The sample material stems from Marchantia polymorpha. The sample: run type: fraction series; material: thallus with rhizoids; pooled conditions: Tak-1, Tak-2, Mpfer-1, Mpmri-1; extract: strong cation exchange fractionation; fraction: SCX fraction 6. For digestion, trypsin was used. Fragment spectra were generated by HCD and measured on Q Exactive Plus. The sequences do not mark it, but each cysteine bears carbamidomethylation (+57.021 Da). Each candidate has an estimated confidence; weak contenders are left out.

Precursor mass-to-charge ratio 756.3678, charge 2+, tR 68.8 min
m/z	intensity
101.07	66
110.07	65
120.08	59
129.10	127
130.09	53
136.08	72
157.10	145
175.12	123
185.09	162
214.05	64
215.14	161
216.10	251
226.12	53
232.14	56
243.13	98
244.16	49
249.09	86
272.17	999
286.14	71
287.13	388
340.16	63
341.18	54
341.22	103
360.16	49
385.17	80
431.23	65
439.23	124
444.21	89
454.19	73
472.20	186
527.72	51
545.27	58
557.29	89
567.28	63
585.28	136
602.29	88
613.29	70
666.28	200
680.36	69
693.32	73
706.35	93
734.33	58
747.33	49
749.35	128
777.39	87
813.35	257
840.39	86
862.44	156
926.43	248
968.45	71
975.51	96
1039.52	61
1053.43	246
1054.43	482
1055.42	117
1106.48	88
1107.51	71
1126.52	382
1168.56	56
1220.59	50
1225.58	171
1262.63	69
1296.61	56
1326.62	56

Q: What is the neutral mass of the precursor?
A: It is 1510.721 Da, since (m/z − 1.00728) × 2 gives that value.

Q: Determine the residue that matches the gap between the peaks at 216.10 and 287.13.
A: A difference of 71.03 is observed; it matches alanine (A), residue mass 71.04.

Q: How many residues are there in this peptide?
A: Number of residues: 14.

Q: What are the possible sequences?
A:
* TNAVGTQFFDQAGR [very strong, 98%]

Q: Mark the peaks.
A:
m/z 175.12: y1
m/z 232.14: y2
m/z 431.23: y4
m/z 693.32: y6
m/z 840.39: y7
m/z 968.45: y8
m/z 1126.52: y10
m/z 1225.58: y11
m/z 613.29: y11^2
m/z 1296.61: y12
m/z 216.10: b2
m/z 287.13: b3
m/z 101.07: imm. Q
m/z 120.08: imm. F
Likely co-fragmented peptide: SPTGEIIFGGETM[Oxidation]R, charge 2, m/z 755.86; its peaks: b2 185.09, b3 286.14, b5 472.20, b6 585.28, y6 666.28, y7 813.35, y8 926.43, y9 1039.52, y10 1168.56, y12 1326.62